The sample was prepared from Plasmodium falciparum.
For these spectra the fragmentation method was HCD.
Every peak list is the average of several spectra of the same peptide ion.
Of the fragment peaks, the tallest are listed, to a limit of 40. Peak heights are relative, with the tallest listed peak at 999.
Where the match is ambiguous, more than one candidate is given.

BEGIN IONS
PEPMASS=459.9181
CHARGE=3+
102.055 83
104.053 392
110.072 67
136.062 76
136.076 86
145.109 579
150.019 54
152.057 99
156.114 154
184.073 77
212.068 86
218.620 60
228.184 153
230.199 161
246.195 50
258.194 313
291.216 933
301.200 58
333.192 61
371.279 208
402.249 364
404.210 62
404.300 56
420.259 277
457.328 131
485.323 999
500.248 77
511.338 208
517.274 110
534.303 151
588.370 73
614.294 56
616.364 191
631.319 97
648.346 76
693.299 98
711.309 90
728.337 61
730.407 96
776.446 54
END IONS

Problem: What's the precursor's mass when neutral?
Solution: Neutral mass = 3 × (m/z − 1.00728) = 1376.732 Da.

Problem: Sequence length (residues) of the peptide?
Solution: Residues: 9.

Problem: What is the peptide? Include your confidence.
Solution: [iTRAQ4plex]-ILNMNNNEK[iTRAQ4plex] 0.99

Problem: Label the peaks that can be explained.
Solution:
b3: 485.323
y1: 291.216
whole tag: 145.109
imm. M: 104.053
y2-H2O: 402.249
b1: 258.194
y2: 420.259
b2: 371.279
b4: 616.364
a1: 230.199
y3: 534.303
a3: 457.328
y3-NH3: 517.274
y4-NH3: 631.319
b5: 730.407
imm. E: 102.055
y4: 648.346
a4: 588.370

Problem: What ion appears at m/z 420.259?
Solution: The peak at m/z 420.259 is assigned to y2, which represents the last 2 residues (EK), charge 1+.

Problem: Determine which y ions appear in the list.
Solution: y1, y2, y3 and y4.

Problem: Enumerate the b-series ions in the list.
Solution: b1, b2, b3, b4 and b5.